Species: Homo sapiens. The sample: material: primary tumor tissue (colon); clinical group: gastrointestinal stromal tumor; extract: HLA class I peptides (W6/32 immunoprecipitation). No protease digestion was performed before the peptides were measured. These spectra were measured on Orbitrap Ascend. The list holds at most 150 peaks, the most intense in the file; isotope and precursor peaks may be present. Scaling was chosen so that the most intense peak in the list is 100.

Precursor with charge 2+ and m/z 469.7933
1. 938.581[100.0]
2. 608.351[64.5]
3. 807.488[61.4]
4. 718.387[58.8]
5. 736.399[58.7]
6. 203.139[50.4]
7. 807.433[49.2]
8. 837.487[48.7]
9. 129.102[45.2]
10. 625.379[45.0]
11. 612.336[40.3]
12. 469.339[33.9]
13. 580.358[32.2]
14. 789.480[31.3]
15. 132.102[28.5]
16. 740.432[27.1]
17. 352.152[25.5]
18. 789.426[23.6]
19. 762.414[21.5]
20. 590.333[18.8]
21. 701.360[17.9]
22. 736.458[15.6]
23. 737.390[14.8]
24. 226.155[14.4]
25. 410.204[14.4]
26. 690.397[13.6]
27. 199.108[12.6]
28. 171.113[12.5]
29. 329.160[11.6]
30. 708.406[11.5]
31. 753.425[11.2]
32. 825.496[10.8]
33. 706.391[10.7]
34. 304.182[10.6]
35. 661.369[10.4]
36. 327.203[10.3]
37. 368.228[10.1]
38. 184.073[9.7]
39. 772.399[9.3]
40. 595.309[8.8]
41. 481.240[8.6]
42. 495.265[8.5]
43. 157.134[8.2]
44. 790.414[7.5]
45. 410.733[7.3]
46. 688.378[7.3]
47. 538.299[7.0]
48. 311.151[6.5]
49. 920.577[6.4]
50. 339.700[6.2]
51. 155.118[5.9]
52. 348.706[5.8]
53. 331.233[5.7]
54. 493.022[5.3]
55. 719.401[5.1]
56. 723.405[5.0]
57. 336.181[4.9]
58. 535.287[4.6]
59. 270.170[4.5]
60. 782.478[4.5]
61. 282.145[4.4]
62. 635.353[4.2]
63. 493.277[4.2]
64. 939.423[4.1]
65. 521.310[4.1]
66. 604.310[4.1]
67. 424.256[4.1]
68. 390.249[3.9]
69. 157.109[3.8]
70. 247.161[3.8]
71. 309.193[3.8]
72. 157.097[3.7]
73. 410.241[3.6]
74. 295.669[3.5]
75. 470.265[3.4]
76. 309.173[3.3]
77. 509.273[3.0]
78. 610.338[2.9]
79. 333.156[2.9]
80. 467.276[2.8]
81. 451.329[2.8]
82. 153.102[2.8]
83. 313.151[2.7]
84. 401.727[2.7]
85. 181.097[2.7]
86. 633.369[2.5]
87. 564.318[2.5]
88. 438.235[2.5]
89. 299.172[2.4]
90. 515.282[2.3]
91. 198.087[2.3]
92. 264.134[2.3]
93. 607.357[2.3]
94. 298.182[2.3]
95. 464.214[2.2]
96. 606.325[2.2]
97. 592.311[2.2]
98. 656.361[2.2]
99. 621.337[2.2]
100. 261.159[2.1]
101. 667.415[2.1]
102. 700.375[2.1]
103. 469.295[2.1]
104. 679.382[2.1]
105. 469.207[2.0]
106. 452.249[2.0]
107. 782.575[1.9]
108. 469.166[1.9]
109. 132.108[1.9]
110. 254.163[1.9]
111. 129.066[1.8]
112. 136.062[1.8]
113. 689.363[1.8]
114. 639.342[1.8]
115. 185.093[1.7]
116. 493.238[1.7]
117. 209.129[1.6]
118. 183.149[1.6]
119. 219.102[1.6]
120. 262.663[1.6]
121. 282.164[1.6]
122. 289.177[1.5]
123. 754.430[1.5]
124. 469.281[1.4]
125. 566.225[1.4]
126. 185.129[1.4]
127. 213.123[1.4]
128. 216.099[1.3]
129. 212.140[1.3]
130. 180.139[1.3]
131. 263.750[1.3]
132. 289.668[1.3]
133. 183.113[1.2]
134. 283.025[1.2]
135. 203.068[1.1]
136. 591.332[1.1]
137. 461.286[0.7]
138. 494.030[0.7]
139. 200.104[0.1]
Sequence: RPPGSIKAL (almost certain, 99%)
Modifications: none
Molecular formula: C42H75N13O11
Theoretical neutral mass: 937.5709 Da
Error: +1.2 ppm
Cleavages seen: 6 of 8
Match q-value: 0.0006
Protein: UPF0461 protein C5orf24 (C5orf24, Q7Z6I8)
Position in protein: 140-148
Species: Homo sapiens
Measured neutral mass: 937.572 Da
Order taken from the database: P3-S5
What each peak is:
| m/z | ion |
|---|---|
| 132.102 | y1 |
| 185.129 | y2-H2O |
| 203.139 | y2 |
| 254.163 | b2 |
| 295.669 | b6-H2O²⁺ |
| 331.233 | y3 |
| 452.249 | int. PPGSI |
| 461.286 | p-NH3²⁺ |
| 467.276 | a5 |
| 495.265 | b5 |
| 580.358 | a6 |
| 590.333 | b6-H2O |
| 591.332 | b6-H2O iso1 |
| 608.351 | b6 |
| 667.415 | y7-H2O |
| 736.458 | b7 |
| 782.478 | y8 |
| 789.480 | b8-H2O |
| 807.488 | b8 |
| 938.581 | p |
Probable co-eluting peptide: TPKPPSQAL [z=2] - b2 199.108, b3 327.203, b4 424.256, y5 515.282, b5 521.310, y6 612.336, b7 736.399, y7 740.432, b8 807.433, y8 837.487